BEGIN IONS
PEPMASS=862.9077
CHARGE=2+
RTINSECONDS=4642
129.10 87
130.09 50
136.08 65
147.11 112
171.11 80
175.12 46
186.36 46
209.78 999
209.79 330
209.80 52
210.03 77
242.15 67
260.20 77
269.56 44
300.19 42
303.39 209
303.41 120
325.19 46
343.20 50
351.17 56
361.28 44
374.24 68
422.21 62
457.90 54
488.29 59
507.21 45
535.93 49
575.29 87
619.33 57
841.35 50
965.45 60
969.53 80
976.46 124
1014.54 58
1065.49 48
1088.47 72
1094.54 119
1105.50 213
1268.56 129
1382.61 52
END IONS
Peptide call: IGATNYENNEMNNIK (prob. 99%)
Modified residues: none
Calculated mass: 1723.7835 Da
Precursor error: +10.0 ppm
Share of listed intensity explained: 34%
Cleavages seen: 11 of 14
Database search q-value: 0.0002
Neutral mass: 1723.801 Da
Order not fixed by the main ion series: I1-G2, N8-E10
Interpreted peaks:
- 129.10: y1-H2O
- 130.09: y1-NH3
- 136.08: immonium Y
- 147.11: y1
- 171.11: b2
- 242.15: b3
- 260.20: y2
- 325.19: b4-H2O
- 343.20: b4
- 374.24: y3
- 488.29: y4
- 619.33: y5
- 976.46: y8
- 1088.47: b10-H2O
- 1105.50: y9
- 1268.56: y10
- 1382.61: y11

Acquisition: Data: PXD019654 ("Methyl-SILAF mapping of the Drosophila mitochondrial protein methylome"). Source organism: Drosophila melanogaster. Proteolysis: trypsin. Ion dissociation was performed by HCD.